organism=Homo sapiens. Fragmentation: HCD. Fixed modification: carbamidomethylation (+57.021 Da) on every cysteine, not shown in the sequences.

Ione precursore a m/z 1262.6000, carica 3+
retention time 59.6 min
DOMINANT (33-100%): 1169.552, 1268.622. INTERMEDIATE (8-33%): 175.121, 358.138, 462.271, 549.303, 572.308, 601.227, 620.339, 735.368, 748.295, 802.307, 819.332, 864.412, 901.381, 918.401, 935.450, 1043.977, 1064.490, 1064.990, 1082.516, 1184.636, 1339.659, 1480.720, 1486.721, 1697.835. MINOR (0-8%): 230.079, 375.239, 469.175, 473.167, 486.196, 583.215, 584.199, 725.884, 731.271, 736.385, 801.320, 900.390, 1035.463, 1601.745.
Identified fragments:
mz,ion
1169.552,y11
1268.622,y12
935.450,y9
1339.659,y13
1043.977,y20^2
1082.516,y10
620.339,y6
864.412,y8
735.368,y7
549.303,y5
358.138,internal-NDQ
1486.721,y14
462.271,y4
175.121,y1
1601.745,y15
1035.463,y20-17^2
230.079,internal-ND
473.167,internal-NDQD
375.239,y3
Top candidate: PLQAKAYEADAQEQRGANDQDFAVSFAEDASSSLR (prob. 90%)
Modifications: none
Molecular formula: C160H245N47O60
Calculated mass: 3784.7565 Da
Precursor error: +5.7 ppm
Measured neutral mass: 3784.778 Da
Residues the ladder does not order: P1-R15, G16-Q20, S33-L34